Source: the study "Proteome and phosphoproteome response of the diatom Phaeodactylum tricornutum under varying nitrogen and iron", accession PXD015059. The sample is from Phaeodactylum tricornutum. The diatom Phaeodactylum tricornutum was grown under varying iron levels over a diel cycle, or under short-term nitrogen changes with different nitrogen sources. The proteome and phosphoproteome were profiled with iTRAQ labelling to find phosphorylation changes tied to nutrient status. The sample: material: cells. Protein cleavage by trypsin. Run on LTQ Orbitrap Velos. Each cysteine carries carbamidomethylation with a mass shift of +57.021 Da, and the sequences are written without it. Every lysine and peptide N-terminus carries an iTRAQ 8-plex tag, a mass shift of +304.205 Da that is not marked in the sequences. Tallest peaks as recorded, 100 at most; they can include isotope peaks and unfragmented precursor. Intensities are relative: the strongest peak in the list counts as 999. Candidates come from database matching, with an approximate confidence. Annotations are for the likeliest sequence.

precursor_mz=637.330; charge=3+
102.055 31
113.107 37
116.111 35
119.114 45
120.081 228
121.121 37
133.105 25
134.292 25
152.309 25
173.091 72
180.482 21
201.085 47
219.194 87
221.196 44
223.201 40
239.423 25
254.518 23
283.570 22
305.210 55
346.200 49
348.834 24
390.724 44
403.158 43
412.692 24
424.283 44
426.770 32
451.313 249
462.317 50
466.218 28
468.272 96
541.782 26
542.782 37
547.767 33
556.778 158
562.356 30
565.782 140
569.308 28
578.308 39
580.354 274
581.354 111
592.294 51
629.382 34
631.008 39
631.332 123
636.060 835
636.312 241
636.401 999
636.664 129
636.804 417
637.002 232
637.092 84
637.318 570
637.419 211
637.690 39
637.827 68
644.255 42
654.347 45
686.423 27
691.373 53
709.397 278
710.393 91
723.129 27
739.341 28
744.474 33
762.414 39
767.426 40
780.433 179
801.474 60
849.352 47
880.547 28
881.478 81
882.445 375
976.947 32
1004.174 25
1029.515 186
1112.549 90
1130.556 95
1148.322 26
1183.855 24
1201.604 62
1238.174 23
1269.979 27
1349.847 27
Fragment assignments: y1 451.31, y2 580.35, y3 709.40, y4 780.43, y4^2 390.72, y5 881.48, b1 468.27, b4 767.43, b5 882.45, b6 1029.52, b7 1130.56, b8 1201.60, y2-H2O 562.36, y3-H2O^2 346.20, y4-H2O 762.41, y8-NH3^2 592.29, b7-H2O 1112.55, prec-H2O^3 631.33, internal TA 173.09, internal AE 201.09, immonium E 102.06, whole tag 305.21, reporter ion 113.11, reporter ion 116.11, reporter ion 119.11, reporter ion 121.12, y2 M+1 581.35
First choice: YIEGDFTAEEK
Confidence: good
Intensity explained: 33%; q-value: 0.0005; Source protein: MGS-like domain-containing protein (PHATRDRAFT_23429, B7GBN9); Location: 518-528; Taxon: Phaeodactylum tricornutum; Order not fixed by the main ion series: I2-G4